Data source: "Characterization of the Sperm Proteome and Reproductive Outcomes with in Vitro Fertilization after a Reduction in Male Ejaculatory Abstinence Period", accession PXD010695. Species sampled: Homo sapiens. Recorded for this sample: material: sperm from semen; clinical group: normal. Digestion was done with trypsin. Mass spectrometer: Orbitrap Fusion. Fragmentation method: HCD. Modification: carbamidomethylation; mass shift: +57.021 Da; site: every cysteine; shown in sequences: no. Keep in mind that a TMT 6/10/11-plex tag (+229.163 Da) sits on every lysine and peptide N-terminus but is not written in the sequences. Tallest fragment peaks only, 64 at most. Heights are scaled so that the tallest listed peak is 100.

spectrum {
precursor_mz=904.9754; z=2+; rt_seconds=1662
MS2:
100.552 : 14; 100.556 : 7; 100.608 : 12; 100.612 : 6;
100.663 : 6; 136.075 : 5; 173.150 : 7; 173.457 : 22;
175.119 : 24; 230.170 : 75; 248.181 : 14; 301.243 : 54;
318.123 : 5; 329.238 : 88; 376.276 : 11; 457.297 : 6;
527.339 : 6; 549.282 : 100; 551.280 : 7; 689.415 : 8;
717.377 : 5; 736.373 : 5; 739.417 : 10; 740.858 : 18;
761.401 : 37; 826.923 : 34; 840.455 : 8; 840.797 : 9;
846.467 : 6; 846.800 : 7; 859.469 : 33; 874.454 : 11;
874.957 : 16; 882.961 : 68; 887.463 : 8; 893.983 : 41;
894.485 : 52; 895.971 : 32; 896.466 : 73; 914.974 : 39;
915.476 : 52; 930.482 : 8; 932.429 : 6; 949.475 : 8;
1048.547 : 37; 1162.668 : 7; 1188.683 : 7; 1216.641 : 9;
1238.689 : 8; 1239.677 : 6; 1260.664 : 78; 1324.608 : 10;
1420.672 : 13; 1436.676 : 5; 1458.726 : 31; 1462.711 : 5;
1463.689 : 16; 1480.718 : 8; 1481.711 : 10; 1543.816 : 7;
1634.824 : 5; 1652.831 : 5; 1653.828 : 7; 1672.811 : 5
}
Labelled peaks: 175.119 = y1; 549.282 = y4; 949.475 = y8; 1048.547 = y9; 1480.718 = y13; 740.858 = y13^2; 329.238 = b1; 527.339 = b3; 761.401 = b5; 1260.664 = b10; 1634.824 = b13; 318.123 = y2-NH3; 1463.689 = y13-NH3; 301.243 = a1; 895.971 = precursor-H2O^2; 896.466 = precursor-NH3^2; 230.170 = whole tag; 1481.711 = y13 M+1
Peptide call: VPTPDVSVVDLTCR with a sodium ion in place of a proton (+21.982 Da) (unlocalised), possible, 40%; else something unlisted, possible, 60%